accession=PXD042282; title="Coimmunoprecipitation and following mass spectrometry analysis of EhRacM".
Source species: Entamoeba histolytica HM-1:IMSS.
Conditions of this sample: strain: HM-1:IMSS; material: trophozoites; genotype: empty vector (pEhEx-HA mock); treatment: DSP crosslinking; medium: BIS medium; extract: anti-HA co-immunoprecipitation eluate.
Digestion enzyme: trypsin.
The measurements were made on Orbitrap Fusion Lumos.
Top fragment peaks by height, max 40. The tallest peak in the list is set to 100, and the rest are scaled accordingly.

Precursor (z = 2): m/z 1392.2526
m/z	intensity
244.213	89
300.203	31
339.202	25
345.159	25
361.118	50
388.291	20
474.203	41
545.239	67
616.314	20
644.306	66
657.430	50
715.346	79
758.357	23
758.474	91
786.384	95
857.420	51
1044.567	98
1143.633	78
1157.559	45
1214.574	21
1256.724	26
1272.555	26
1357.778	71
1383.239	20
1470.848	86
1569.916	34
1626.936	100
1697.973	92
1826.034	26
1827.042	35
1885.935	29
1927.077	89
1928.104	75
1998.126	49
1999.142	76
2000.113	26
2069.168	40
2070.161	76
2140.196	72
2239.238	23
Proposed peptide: ALC[Carbamidomethyl]EAVAAATQAGVLTIVGGGDTPTALKK - 0.99
Formula: C120H207N33O40S; Precursor mass error: +0.3 ppm; Intensity explained: 85%; Bonds covered: 19 of 28; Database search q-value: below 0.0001; From protein: Phosphoglycerate kinase (EHI_188180, C4M192); Precursor neutral mass: 2782.491 Da
Fragment ions:
345.159: b3
361.118: C[Carbamidomethyl]EA internal
388.291: y3
474.203: b4
545.239: b5
616.314: a6
644.306: b6
657.430: y6
715.346: b7
758.474: y7
786.384: b8
857.420: b9
1044.567: y11
1143.633: y12
1157.559: b12
1214.574: b13
1256.724: y13
1357.778: y14
1383.239: precursor-18(2+)
1470.848: y15
1569.916: y16
1626.936: y17
1697.973: y18
1826.034: y19
1827.042: y19 M+1
1927.077: y20
1998.126: y21
1999.142: y21 M+1
2069.168: y22
2070.161: y22 M+1
2140.196: y23
2239.238: y24